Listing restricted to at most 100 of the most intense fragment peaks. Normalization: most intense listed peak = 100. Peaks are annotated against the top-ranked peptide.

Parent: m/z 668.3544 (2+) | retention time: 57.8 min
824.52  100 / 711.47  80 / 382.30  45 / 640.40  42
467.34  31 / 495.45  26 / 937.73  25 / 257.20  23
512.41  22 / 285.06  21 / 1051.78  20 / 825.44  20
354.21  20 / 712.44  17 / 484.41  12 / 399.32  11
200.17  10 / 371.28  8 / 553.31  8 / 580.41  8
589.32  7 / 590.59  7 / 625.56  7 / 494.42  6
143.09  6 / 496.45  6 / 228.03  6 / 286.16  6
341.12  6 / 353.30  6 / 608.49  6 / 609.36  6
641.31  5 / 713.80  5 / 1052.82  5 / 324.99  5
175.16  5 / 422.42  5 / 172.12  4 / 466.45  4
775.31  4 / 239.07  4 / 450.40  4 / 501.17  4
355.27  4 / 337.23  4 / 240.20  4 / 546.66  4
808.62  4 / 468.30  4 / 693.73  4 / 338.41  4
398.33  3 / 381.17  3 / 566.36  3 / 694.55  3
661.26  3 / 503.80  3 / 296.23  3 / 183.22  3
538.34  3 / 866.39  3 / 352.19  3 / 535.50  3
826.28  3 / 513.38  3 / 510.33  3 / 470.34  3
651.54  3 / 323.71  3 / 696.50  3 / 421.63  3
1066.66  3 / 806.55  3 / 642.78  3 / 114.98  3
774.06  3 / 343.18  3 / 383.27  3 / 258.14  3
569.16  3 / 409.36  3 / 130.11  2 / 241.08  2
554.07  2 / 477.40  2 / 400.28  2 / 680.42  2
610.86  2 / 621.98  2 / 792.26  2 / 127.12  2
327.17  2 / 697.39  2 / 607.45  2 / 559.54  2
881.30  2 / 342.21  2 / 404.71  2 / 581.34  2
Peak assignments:
175.16 → y(1) +R
553.31 → y(4) +NTY
640.40 → y(5) +S
711.47 → y(6) +A
824.52 → y(7) +L
937.73 → y(8) +I
1051.78 → y(9) +N
172.12 → b(3) +GGG
399.32 → b(5) +LN
512.41 → b(6) +I
625.56 → b(7) +L
696.50 → b(8) +A
806.55 → y(7)-H2O
382.30 → b(5)-NH3
494.42 → b(6)-H2O
495.45 → b(6)-NH3
607.45 → b(7)-H2O
608.49 → b(7)-NH3
257.20 → a(4)
371.28 → a(5)
484.41 → a(6)
383.27 → b(5)-NH3+i
400.28 → b(5)+i
496.45 → b(6)-NH3+i
513.38 → b(6)+i
641.31 → y(5)+i
712.44 → y(6)+i
825.44 → y(7)+i
1052.82 → y(9)+i
Match: GGGLNILASNTYR [very strong, 99%]
Error: -0.0 ppm
Intensity explained: 62%
Bond coverage: 8 of 12
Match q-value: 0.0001
Stretches of unproven order: N10-Y12

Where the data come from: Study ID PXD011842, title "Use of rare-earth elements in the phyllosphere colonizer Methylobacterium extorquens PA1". Sample: Methylorubrum extorquens PA1. Sample details: strain: PA1; material: bacterial cells. Digestion enzyme: trypsin. Spectra were acquired by HCD fragmentation; the instrument was Orbitrap Fusion. Expect fragment mass errors of up to 0.5 m/z.